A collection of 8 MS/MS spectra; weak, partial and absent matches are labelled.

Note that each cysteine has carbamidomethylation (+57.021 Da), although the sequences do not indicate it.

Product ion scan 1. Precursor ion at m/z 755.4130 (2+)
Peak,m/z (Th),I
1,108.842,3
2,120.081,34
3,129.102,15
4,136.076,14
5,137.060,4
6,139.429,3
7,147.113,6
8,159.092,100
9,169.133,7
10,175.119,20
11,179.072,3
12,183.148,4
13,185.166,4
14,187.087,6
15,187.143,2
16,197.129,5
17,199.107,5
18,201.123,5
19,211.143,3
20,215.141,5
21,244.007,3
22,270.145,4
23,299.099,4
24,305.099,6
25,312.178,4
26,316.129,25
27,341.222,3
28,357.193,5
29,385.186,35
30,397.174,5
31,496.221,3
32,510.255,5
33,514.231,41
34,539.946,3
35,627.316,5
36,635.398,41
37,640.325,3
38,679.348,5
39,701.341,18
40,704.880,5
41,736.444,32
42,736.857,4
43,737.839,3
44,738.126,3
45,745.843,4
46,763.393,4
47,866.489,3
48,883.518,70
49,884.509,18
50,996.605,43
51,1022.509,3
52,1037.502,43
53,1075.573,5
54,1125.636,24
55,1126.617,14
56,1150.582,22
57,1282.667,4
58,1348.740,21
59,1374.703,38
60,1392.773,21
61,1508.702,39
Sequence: [+27.9949]-VAWEIFTPLLHR
Reliability: 85%
Matched intensity: 56%
Peak labels: 159.09 imm W | 883.52 y7+ | 996.61 y8+ | 514.23 b4+ | 635.40 y5+ | 385.19 b3+ | 120.08 imm F | 736.44 y6+ | 316.13 internal-WE | 1125.64 y9+ | 175.12 y1+ | 357.19 a3+ | 627.32 b5+ | 199.11 b2+ | 183.15 internal-PL-CO | 312.18 y2+ | 866.49 y7-NH3+ | 496.22 b4-H2O+ | 211.14 internal-PL

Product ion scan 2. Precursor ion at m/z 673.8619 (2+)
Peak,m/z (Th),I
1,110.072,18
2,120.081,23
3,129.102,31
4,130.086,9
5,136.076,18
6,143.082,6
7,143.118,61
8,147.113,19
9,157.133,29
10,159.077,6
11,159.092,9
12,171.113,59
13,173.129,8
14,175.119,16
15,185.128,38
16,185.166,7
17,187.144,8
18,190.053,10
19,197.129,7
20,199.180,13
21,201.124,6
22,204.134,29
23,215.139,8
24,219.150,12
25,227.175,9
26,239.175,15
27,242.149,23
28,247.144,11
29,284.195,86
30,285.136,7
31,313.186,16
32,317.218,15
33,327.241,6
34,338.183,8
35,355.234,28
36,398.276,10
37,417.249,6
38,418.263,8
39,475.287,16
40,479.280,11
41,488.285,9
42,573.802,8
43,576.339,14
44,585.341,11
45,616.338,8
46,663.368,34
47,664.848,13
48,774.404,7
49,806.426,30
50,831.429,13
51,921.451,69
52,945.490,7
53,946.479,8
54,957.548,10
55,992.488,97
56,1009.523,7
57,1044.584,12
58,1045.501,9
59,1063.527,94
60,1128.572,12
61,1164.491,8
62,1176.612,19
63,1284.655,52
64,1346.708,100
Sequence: GILAADE[+14.0157]STGTIGK
Reliability: 90%
Matched intensity: 69%
Peak labels: 1346.71 precursor+ | 992.49 y10+ | 1063.53 y11+ | 284.20 b3+ | 921.45 y9+ | 143.12 a2+ | 171.11 b2+ | 185.13 internal-LA | 663.37 y7+ | 129.10 y1-H2O+ | 806.43 y8+ | 204.13 y2+ | 157.13 internal-LA-CO | 355.23 b4+ | 147.11 y1+ | 1176.61 y12+ | 475.29 y5+ | 317.22 y3+ | 576.34 y6+ | 199.18 internal-IL-CO | 130.09 y1-NH3+ | 227.18 internal-IL | 187.14 internal-TI-CO | 418.26 y4+ | 215.14 internal-TI | 197.13 internal-TI-H2O | 327.24 a4+ | 159.08 internal-TG | 143.08 internal-AA

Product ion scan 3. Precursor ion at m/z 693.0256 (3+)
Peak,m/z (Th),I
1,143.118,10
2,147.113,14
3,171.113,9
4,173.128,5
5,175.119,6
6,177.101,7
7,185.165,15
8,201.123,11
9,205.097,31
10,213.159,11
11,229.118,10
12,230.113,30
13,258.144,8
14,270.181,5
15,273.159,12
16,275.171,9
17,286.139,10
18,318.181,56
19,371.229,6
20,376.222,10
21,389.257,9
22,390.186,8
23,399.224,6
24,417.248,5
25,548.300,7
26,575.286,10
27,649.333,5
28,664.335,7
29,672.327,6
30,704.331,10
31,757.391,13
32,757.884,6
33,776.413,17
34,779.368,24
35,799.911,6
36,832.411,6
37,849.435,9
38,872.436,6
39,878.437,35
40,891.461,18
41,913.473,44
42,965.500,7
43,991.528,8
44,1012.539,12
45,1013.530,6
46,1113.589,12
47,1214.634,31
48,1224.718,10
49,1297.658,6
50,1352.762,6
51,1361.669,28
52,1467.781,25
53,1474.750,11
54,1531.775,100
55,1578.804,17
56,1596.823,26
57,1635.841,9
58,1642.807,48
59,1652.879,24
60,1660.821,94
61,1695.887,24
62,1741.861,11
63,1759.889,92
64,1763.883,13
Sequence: FGIVEGLM[+15.9949]TTVHS[+27.9949]ITATQK
Reliability: 85%
Matched intensity: 76%
Peak labels: 1531.78 y14+ | 1660.82 y15+ | 1759.89 y16+ | 318.18 b3+ | 1642.81 y15-H2O+ | 913.47 y8+ | 1214.63 y11+ | 205.10 b2+ | 230.11 internal-TQ | 1361.67 y12+ | 1596.82 y15-CH4SO+ | 1467.78 y14-CH4SO+ | 1695.89 y16-CH4SO+ | 776.41 y7+ | 185.17 internal-IV-CO | 147.11 y1+ | 757.39 y14-H2O++ | 1113.59 y10+ | 1012.54 y9+ | 1474.75 y13+ | 213.16 internal-IV | 201.12 internal-TV | 286.14 internal-VEG | 229.12 internal-VE | 376.22 y3+ | 143.12 internal-GI-CO | 275.17 y2+ | 389.26 a4+ | 171.11 internal-GI | 258.14 y2-NH3+ | 965.50 y18++ | 177.10 a2+ | 548.30 y5+ | 672.33 y12-H2O++ | 399.22 internal-GIVE | 757.88 y14-NH3++ | 417.25 b4+ | 270.18 internal-GIV | 173.13 internal-TV-CO

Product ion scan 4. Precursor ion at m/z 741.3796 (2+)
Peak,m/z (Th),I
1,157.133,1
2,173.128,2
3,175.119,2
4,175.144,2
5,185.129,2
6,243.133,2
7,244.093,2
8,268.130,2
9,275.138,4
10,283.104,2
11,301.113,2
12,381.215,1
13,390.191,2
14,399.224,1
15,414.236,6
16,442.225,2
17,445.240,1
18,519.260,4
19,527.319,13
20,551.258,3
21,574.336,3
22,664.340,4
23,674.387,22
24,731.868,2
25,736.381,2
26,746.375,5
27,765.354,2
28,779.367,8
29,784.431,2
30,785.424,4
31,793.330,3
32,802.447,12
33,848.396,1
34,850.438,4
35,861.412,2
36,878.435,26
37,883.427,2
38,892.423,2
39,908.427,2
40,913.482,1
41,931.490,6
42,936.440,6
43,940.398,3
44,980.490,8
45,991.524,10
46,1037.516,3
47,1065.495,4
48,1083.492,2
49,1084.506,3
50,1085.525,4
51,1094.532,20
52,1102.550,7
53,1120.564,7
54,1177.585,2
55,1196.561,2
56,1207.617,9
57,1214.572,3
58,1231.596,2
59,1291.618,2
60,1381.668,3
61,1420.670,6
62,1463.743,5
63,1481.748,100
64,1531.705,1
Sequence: [+27.9949]-FVIGGPHGDAGLTGR
Reliability: 85%
Matched intensity: 43%
Peak labels: 1481.75 precursor+ | 1094.53 y12+ | 1207.62 y13+ | 980.49 y10+ | 746.38 y8+ | 275.14 b2+ | 519.26 y11++ | 574.34 y6+ | 1037.52 y11+ | 908.43 b9+ | 175.12 y1+ | 736.38 b7+ | 883.43 y9+ | 442.23 y9++ | 445.24 b4+

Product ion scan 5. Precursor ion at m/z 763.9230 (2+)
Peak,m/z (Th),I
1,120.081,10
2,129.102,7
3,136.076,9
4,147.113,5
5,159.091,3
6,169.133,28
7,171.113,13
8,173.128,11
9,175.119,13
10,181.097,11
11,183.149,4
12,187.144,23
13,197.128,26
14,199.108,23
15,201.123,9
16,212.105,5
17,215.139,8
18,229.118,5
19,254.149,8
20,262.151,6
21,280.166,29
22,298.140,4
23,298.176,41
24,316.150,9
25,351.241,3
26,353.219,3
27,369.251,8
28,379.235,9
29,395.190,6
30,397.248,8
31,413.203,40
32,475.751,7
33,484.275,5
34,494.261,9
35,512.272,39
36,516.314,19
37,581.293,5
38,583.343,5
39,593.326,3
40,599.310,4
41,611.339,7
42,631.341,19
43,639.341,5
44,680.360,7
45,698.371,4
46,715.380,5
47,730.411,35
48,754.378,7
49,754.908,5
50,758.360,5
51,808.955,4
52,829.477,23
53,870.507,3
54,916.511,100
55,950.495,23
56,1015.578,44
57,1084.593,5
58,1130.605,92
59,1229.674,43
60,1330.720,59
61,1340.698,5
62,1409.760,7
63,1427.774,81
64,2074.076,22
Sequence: VPTVDVSVVDLT[+27.9949]VR
Reliability: 85%
Matched intensity: 81%
Peak labels: 916.51 y8+ | 1130.61 y10+ | 1427.77 y13+ | 1330.72 y12+ | 1015.58 y9+ | 1229.67 y11+ | 298.18 b3+ | 413.20 internal-PTVD | 512.27 b5+ | 730.41 y6+ | 280.17 b3-H2O+ | 169.13 a2+ | 197.13 b2+ | 199.11 internal-PT | 829.48 y7+ | 516.31 y4+ | 631.34 y5+ | 171.11 internal-PT-CO | 175.12 y1+ | 173.13 internal-TV-CO | 181.10 internal-PT-H2O | 494.26 b5-H2O+ | 379.24 b4-H2O+ | 316.15 internal-TVD | 201.12 internal-TV | 397.25 b4+ | 369.25 a4+ | 611.34 b6+ | 1409.76 y13-H2O+ | 680.36 b7-H2O+ | 484.28 a5+ | 583.34 a6+ | 229.12 internal-DL | 698.37 b7+ | 298.14 internal-TVD-H2O | 593.33 b6-H2O+

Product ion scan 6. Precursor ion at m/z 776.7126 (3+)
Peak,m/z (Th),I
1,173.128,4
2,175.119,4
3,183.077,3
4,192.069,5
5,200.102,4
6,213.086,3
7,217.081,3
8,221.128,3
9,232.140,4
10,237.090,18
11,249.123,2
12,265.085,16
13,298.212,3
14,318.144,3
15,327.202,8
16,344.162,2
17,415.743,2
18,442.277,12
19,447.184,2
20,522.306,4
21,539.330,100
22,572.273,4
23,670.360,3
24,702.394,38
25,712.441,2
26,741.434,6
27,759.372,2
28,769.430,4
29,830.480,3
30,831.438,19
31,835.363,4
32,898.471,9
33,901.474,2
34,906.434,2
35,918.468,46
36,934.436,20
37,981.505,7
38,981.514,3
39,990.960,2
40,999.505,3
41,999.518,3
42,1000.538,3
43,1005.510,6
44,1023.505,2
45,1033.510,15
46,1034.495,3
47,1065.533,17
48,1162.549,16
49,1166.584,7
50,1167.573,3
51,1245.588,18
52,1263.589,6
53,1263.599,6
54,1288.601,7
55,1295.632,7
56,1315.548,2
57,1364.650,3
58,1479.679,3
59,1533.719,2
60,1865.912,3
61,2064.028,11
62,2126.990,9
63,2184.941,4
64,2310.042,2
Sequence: M[+31.9898]TPTKPM[+15.9949]VVETFSEYPPLGR
Reliability: 80%
Peak labels: 539.33 y5+ | 918.47 y8+ | 702.39 y6+ | 934.44 b8+ | 831.44 y7+ | 237.09 a2+ | 1245.59 b11-H2O+ | 1065.53 y9+ | 1162.55 b10+ | 265.09 b2+ | 1033.51 b9+ | 442.28 y4+ | 327.20 internal-PTK | 1166.58 y10+ | 1295.63 y11+ | 1263.60 b11+ | 1005.51 a9+ | 175.12 y1+ | 522.31 y5-NH3+ | 572.27 internal-PM[+15.9949]VVE | 835.36 b7+ | 232.14 y2+ | 1479.68 b13-H2O+ | 221.13 internal-TF-CO | 670.36 internal-PTKPM[+15.9949]V | 217.08 internal-SE | 344.16 internal-PM[+15.9949]V | 249.12 internal-TF

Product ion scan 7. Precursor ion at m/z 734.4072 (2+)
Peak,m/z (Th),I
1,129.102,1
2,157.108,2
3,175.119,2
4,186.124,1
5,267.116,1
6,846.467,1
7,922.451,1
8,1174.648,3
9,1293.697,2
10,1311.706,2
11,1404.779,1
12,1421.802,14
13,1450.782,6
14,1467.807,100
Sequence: RHPEYAVS[+27.9949]VLLR
Reliability: 30%
Peak labels: 1467.81 precursor+ | 1174.65 y10+ | 175.12 y1+ | 1293.70 b11+ | 1311.71 y11+ | 157.11 y1-H2O+

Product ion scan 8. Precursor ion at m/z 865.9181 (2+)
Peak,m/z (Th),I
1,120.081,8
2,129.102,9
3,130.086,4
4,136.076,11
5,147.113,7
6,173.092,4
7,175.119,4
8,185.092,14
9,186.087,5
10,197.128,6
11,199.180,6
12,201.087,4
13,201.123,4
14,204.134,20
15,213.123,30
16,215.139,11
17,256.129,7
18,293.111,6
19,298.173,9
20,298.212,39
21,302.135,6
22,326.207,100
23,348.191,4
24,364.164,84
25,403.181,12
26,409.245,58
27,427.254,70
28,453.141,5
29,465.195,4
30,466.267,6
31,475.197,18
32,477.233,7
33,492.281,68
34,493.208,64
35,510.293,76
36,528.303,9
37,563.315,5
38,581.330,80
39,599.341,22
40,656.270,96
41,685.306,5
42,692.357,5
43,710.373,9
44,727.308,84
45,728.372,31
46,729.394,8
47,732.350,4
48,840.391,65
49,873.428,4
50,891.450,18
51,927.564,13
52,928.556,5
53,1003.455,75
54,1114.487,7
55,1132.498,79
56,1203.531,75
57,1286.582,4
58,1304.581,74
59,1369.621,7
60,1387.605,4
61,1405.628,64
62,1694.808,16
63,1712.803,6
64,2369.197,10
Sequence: [+27.9949]-IALTTAEYLAYECGK
Reliability: 90%
Matched intensity: 85%
Peak labels: 326.21 b3+ | 656.27 y5+ | 364.16 y3+ | 727.31 y6+ | 581.33 b6-H2O+ | 1132.50 y9+ | 510.29 b5-H2O+ | 1203.53 y10+ | 1003.46 y8+ | 1304.58 y11+ | 427.25 b4+ | 840.39 y7+ | 1405.63 y12+ | 493.21 y4+ | 409.25 b4-H2O+ | 298.21 a3+ | 213.12 b2+ | 599.34 b6+ | 204.13 y2+ | 891.45 b8+ | 475.20 y4-H2O+ | 403.18 internal-TTAE | 215.14 internal-LT | 136.08 imm Y | 528.30 b5+ | 710.37 b7-H2O+ | 129.10 y1-H2O+ | 1114.49 y9-H2O+ | 147.11 y1+ | 477.23 internal-AEYL | 293.11 internal-EY | 197.13 internal-LT-H2O | 302.14 internal-TAE | 453.14 internal-YEC | 1286.58 y11-H2O+ | 873.43 b8-H2O+ | 173.09 internal-TA | 201.09 internal-AE | 348.19 internal-YLA | 465.20 internal-TAEY | 130.09 y1-NH3+

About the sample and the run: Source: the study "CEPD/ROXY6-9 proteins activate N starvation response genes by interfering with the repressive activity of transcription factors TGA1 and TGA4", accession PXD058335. This sample is of Arabidopsis thaliana origin. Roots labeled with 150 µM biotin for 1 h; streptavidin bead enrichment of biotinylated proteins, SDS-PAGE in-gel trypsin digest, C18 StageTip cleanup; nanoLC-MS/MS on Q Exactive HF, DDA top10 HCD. The protease used was trypsin. Note that the instrument was Q Exactive HF. The peak lists were processed by MaxQuant, which moves fragments of known charge to their 1+ m/z.